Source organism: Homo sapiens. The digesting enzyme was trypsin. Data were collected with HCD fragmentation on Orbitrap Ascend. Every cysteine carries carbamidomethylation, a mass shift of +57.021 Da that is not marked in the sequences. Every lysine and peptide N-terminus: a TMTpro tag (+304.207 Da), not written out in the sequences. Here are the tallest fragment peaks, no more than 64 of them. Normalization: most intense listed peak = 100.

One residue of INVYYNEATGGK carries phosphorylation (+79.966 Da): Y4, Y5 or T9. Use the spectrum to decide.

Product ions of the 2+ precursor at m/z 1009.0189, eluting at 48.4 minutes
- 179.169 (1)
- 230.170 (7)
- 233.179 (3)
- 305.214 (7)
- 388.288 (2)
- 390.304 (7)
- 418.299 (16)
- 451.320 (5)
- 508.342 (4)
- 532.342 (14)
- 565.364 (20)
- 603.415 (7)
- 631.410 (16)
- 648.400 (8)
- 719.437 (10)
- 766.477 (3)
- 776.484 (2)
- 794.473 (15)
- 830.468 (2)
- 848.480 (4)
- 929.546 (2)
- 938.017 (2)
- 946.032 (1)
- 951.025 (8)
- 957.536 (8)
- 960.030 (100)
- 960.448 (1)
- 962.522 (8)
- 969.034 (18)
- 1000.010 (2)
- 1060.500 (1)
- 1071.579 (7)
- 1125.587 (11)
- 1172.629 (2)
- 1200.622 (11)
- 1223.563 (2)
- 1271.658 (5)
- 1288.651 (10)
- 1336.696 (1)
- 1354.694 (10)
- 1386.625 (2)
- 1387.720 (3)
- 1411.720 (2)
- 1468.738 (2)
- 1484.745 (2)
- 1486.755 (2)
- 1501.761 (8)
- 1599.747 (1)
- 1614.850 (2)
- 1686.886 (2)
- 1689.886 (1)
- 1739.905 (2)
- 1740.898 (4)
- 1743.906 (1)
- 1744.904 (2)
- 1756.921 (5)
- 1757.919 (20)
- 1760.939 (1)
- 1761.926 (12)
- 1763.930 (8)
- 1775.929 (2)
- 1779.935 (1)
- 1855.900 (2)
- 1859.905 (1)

When tested against b(5) at 957.536, b(6) at 1071.579 and b(7) at 1200.622, the placement at T9 holds and the placement at Y5 does not. The modification must be on T9, not on Y4, to fit b(4) at 794.473, b(5) at 957.536 and b(7) at 1200.622. The answer is T9, corresponding to INVYYNEAT[+79.9663]GGK.

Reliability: 99%
Explained peaks:
305.214  whole tag
390.304  a(1)
418.299  b(1)
451.320  y(1)
508.342  y(2)
532.342  b(2)
565.364  y(3)
603.415  a(3)
631.410  b(3)
648.400  y(4)-H3PO4
719.437  y(5)-H3PO4
766.477  a(4)
794.473  b(4)
848.480  y(6)-H3PO4
929.546  a(5)
957.536  b(5)
960.030  parent-H3PO4 2+
962.522  y(7)-H3PO4
1000.010  parent-H2O 2+
1060.500  y(7)
1071.579  b(6)
1125.587  y(8)-H3PO4
1172.629  a(7)
1200.622  b(7)
1223.563  y(8)
1271.658  b(8)
1288.651  y(9)-H3PO4
1354.694  b(9)-H3PO4
1386.625  y(9)
1387.720  y(10)-H3PO4
1411.720  b(10)-H3PO4
1468.738  b(11)-H3PO4
1501.761  y(11)-H3PO4
1599.747  y(11)